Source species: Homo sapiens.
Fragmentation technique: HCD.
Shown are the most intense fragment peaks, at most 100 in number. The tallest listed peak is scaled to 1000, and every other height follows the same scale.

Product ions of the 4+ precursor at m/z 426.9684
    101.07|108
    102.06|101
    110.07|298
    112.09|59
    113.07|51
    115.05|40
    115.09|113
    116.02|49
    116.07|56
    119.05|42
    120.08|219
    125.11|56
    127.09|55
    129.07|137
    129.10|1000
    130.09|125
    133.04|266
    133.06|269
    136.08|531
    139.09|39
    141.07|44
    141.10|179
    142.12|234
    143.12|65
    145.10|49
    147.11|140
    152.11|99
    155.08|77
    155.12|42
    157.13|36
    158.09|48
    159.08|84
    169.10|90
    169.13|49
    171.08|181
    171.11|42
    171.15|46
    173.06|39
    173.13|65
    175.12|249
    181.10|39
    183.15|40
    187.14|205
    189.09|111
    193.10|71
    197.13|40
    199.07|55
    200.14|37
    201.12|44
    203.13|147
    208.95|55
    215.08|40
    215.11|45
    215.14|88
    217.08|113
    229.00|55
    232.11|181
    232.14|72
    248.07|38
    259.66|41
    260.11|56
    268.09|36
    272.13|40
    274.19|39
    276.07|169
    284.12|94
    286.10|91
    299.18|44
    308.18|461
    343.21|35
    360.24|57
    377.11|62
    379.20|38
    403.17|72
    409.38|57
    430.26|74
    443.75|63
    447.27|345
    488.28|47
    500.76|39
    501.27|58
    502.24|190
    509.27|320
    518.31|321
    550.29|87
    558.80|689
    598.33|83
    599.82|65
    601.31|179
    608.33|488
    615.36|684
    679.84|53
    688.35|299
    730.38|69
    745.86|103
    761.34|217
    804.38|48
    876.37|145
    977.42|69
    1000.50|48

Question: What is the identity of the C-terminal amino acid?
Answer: Arginine (R)

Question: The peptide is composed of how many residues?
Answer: Length: 14 residues.

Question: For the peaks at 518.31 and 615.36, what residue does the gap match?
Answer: Spacing 97.05 -> proline (P), residue mass 97.05.

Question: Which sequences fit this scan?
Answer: LTDC[+57.0215]VVMRDPNTKR
Probability: 0.99
Not ruled out: nothing close

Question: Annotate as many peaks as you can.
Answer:
mz,ion
175.12,y1
518.31,y4
259.66,y4 2+
615.36,y5
308.18,y5 2+
730.38,y6
443.75,y7 2+
509.27,y8 2+
558.80,y9 2+
608.33,y10 2+
688.35,y11 2+
745.86,y12 2+
215.14,b2
158.09,y1-NH3
598.33,y5-NH3
299.18,y5-H2O 2+
1000.50,y8-NH3
500.76,y8-NH3 2+
550.29,y9-NH3 2+
599.82,y10-NH3 2+
679.84,y11-NH3 2+
197.13,b2-H2O
187.14,a2
377.11,int. TDC[+57.0215]
403.17,int. MRD
502.24,int. VMRD
112.09,imm(R-NH3)
133.04,imm(C(cam))

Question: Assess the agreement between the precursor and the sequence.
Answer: m/z calculated: 426.9685. Resulting error: -0.1 ppm.

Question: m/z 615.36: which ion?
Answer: Peak m/z 615.36 -> y5: the last 5 residues (PNTKR), charge 1+.